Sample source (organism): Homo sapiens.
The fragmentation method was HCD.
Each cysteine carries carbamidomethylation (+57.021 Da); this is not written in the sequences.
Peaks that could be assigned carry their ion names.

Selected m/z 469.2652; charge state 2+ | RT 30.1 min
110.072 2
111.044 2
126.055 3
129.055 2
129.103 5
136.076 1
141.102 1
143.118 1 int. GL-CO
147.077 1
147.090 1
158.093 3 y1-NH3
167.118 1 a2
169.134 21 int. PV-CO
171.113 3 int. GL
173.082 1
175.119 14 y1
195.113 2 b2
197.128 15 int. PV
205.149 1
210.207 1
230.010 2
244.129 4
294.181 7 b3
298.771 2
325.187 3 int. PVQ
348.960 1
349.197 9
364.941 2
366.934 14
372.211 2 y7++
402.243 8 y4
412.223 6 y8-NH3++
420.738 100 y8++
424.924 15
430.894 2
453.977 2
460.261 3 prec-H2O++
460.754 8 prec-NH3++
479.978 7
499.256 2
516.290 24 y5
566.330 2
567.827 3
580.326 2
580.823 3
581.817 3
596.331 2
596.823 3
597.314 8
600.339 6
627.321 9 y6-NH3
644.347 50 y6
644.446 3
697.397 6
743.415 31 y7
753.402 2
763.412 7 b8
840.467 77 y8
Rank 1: PPVQNGGLR 0.99
Chemical formula: C40H68N14O12
Precursor mass error: +1.8 ppm
Backbone bonds with an ion: 6 of 8
Source protein: RELT-like protein 2 (RELL2, Q8NC24)
Residues: 235-243
Precursor neutral mass: 936.516 Da